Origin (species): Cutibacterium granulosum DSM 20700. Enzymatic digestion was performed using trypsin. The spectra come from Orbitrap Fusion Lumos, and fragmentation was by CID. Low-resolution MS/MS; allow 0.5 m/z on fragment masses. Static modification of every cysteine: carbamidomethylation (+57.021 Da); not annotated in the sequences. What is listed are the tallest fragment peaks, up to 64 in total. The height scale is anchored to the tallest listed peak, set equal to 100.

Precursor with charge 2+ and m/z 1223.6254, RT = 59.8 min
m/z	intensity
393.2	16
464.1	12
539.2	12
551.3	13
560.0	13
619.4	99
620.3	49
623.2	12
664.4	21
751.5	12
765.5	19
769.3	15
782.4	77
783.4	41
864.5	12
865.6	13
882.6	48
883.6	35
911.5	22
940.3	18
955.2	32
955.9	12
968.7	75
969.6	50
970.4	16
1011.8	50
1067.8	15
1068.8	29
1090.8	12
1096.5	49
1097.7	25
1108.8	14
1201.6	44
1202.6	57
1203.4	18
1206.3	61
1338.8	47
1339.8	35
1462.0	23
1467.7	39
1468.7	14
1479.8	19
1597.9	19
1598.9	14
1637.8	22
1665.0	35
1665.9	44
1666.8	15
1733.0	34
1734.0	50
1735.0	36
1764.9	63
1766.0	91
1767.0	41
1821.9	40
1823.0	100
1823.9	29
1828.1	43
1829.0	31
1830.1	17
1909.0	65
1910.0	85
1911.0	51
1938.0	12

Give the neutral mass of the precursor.
2445.236 Da, from (m/z − 1.00728) × 2.

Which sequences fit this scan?
TPLIISGPAEENKQWYPEFAR (0.99)

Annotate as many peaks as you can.
619.4 = y5; 1910.0 = y16 iso1; 782.4 = y6; 968.7 = y7; 1909.0 = y16; 1764.9 = y14; 1011.8 = y17++; 969.6 = y7 iso1; 620.3 = y5 iso1; 1096.5 = y8; 1338.8 = y10; 1665.9 = b15 iso1; 1828.1 = b16; 783.4 = y6 iso1; 1821.9 = y15; 1467.7 = y11; 1665.0 = b15; 1339.8 = y10 iso1; 955.2 = y16++; 1829.0 = b16 iso1; 1097.7 = y8 iso1; 911.5 = y15++; 664.4 = b7-H2O; 765.5 = y6-NH3; 393.2 = y3; 1468.7 = y11 iso1; 1108.8 = b11; 751.5 = a8; 1090.8 = b11-H2O